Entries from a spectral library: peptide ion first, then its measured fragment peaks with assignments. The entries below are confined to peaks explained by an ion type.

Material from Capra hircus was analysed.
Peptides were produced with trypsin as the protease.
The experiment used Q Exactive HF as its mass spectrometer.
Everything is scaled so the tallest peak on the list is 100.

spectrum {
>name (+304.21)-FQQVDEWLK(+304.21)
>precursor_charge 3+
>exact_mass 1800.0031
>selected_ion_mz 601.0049
| mz | RA [%] | ion |
| :-: | :-: | :-: |
| 101.071 | 22 | imm Q |
| 102.055 | 13 | imm E |
| 159.091 | 100 | imm W |
| 245.077 | 8 | int(DE) |
| 424.287 | 10 | a1 |
| 451.316 | 75 | y1 |
| 564.398 | 33 | y2 |
| 580.336 | 35 | b2 |
| 680.393 | 8 | a3 |
| 708.392 | 33 | b3 |
| 807.466 | 10 | b4 |
| 922.488 | 21 | b5 |
}
Reliability: almost certain, 99%

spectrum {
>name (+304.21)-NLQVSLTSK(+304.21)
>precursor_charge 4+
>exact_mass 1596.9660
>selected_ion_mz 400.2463
| mz | RA [%] | ion |
| :-: | :-: | :-: |
| 101.071 | 17 | imm Q |
| 173.129 | 36 | int(SL-CO) |
| 183.113 | 8 | int(SL-H2O) |
| 187.108 | 5 | int(VS) |
| 201.123 | 8 | int(SL) |
| 391.255 | 5 | a1 |
| 419.250 | 100 | b1 |
| 451.313 | 26 | y1 |
| 504.340 | 9 | a2 |
| 532.335 | 22 | b2 |
| 538.346 | 27 | y2 |
| 639.394 | 14 | y3 |
| 660.392 | 18 | b3 |
| 828.480 | 4 | b5-H2O |
}
Reliability: almost certain, 99%

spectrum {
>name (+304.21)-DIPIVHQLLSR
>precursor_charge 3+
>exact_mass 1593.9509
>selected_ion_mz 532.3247
| mz | RA [%] | ion |
| :-: | :-: | :-: |
| 110.071 | 74 | imm H |
| 175.119 | 14 | y1 |
| 183.149 | 12 | int(IP-CO) |
| 211.144 | 9 | int(IP) |
| 214.156 | 5 | int(QL-CO) |
| 242.152 | 6 | int(QL) |
| 245.124 | 9 | y2-NH3 |
| 262.149 | 5 | y2 |
| 266.126 | 16 | int(HQ) |
| 377.223 | 13 | y6²⁺ |
| 420.235 | 100 | b1 |
| 488.319 | 16 | y4 |
| 505.325 | 9 | a2 |
| 598.365 | 7 | y5-H2O |
| 599.357 | 6 | y5-NH3 |
| 616.378 | 36 | y5 |
| 630.375 | 18 | b3 |
| 715.460 | 8 | a4 |
| 743.453 | 18 | b4 |
| 753.435 | 38 | y6 |
| 842.526 | 6 | b5 |
| 852.499 | 15 | y7 |
}
Reliability: almost certain, 99%

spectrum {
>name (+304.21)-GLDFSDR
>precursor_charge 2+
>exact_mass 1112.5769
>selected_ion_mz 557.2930
| mz | RA [%] | ion |
| :-: | :-: | :-: |
| 112.087 | 12 | imm R-NH3 |
| 158.092 | 21 | y1-NH3 |
| 175.119 | 100 | y1 |
| 235.108 | 10 | int(FS) |
| 273.118 | 13 | y2-NH3 |
| 360.152 | 12 | y3-NH3 |
| 362.230 | 29 | b1 |
| 377.179 | 5 | y3 |
| 447.320 | 9 | a2 |
| 475.312 | 11 | b2 |
| 506.236 | 5 | y4-H2O |
| 507.221 | 7 | y4-NH3 |
| 524.246 | 71 | y4 |
| 590.341 | 45 | b3 |
| 622.251 | 5 | y5-NH3 |
| 639.272 | 11 | y5 |
| 737.413 | 7 | b4 |
| 752.358 | 5 | y6 |
| 939.465 | 6 | b6 |
}
Reliability: almost certain, 99%